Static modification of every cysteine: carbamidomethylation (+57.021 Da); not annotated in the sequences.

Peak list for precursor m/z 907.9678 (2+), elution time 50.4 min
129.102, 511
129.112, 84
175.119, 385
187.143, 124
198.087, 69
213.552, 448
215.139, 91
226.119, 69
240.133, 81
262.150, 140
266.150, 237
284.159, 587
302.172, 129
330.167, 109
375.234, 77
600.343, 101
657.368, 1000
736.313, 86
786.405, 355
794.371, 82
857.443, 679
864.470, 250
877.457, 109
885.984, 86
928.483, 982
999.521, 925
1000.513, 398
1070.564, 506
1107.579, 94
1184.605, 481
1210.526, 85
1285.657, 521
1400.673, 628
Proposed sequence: LSTLDTNAAAAEGPQLSR
P(correct): 0.99
Monoisotopic mass: 1813.9170 Da | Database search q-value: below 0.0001 | From protein: Casein kinase substrate phosphoprotein PP28 domain-containing protein (DPMN_035496, A0A9D4RKM8) | Position in protein: 108-125 | Organism: Dreissena polymorpha | Measured neutral mass: 1813.921 Da | Residues the ladder does not order: L1-T3, P14-Q15
Peak labels: 129.112 -> R immonium | 175.119 -> y1 | 187.143 -> internal TL-CO | 215.139 -> internal TL | 226.119 -> internal PQ | 262.150 -> y2 | 284.159 -> b3-H2O | 302.172 -> b3 | 330.167 -> internal TLD | 375.234 -> y3 | 600.343 -> y5 | 657.368 -> y6 | 786.405 -> y7 | 857.443 -> y8 | 928.483 -> y9 | 999.521 -> y10 | 1070.564 -> y11 | 1184.605 -> y12 | 1285.657 -> y13 | 1400.673 -> y14

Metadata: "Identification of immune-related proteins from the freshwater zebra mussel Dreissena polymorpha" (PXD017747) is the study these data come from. Source species: Dreissena polymorpha. Cleavage enzyme: trypsin. Data acquired on Q Exactive HF.